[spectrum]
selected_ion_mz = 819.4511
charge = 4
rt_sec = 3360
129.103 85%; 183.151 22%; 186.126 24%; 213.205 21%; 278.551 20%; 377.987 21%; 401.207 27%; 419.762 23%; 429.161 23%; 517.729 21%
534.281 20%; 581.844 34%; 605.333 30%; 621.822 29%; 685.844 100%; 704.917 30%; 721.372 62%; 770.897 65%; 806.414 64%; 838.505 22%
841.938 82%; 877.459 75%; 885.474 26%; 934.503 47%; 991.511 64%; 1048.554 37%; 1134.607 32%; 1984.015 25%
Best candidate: KVALAESPLVTALDLAAAVAGAGAEVTGGNPRER (0.90)
Mods: none | Theoretical neutral mass: 3273.7681 Da | Error: +2.2 ppm | Explained intensity: 56% | Bonds covered: 9 of 33 | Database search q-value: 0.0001 | Source protein: L-lactate dehydrogenase complex protein LldG (SAMN02745219_00335, A0A1M6B7G7) | Stretches of unproven order: K1-L13, G21-A22, G23-R34
Annotated peaks: 401.207 [LAES internal], 581.844 [b12-H2O++], 621.822 [y12++], 685.844 [y14++], 704.917 [b14++], 721.372 [y15++], 770.897 [y16++], 806.414 [y17++], 841.938 [y18++], 877.459 [y19++], 991.511 [y21++]

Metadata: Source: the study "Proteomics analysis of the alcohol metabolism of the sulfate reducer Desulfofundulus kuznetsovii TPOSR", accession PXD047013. The sample was prepared from Desulfofundulus sp. TPOSR. Conditions of this sample: strain: TPOSR (DSM 110707); genome: GCF_011393055.1; material: cells; treatment: lactate (20 mM) as electron donor; time: mid-exponential phase. The protease here was trypsin. Fragment spectra were generated by HCD and measured on Orbitrap Exploris 480.